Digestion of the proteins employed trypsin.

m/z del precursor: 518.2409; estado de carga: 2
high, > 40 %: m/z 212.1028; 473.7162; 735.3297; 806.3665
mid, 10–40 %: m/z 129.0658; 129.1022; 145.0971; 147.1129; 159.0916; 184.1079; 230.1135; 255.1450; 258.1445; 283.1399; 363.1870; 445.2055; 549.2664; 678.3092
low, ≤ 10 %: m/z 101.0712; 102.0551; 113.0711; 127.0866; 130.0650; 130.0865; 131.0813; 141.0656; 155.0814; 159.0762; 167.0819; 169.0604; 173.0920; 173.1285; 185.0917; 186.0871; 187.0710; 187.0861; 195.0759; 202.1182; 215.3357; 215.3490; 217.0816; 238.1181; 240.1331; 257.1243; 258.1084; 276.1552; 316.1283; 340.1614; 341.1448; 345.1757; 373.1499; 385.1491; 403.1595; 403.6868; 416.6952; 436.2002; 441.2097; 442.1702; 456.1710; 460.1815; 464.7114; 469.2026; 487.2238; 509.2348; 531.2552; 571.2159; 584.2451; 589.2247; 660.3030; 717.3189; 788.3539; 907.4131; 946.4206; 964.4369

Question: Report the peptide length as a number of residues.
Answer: 10 residues in total.

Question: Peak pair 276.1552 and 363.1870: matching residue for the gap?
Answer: The distance between the peaks is 87.0318, which fits the residue mass of serine (S), 87.0320.

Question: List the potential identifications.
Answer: AGTAGEWSEK
Match probability: 99%
Runners-up: none found

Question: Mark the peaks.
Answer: a2 101.07 | E immonium 102.06 | b2 129.07 | y1-H2O 129.10 | y1-NH3 130.09 | internal-GT-CO 131.08 | internal-GT-H2O 141.07 | internal-TA-CO 145.10 | y1 147.11 | internal-TA-H2O 155.08 | internal-GT 159.08 | W immonium 159.09 | internal-GE-H2O 169.06 | internal-TA 173.09 | internal-GE 187.07 | a3 202.12 | b3-H2O 212.10 | internal-SE 217.08 | b3 230.11 | internal-AGE 258.11 | y2-H2O 258.14 | y2 276.16 | b4-H2O 283.14 | internal-EW 316.13 | b5-H2O 340.16 | y3-H2O 345.18 | y3 363.19 | internal-GEW 373.15 | internal-EWS-H2O 385.15 | internal-EWS 403.16 | y7(2+) 403.69 | y8-H2O(2+) 445.21 | internal-GEWS 460.18 | b6-H2O 469.20 | y9-H2O(2+) 473.72 | prec-H2O(2+) 509.23 | y4-H2O 531.26 | y4 549.27 | y5-H2O 660.30 | y5 678.31 | y6-H2O 717.32 | y6 735.33 | y7-H2O 788.35 | y7 806.37 | y8 907.41 | y9-H2O 946.42 | y9 964.44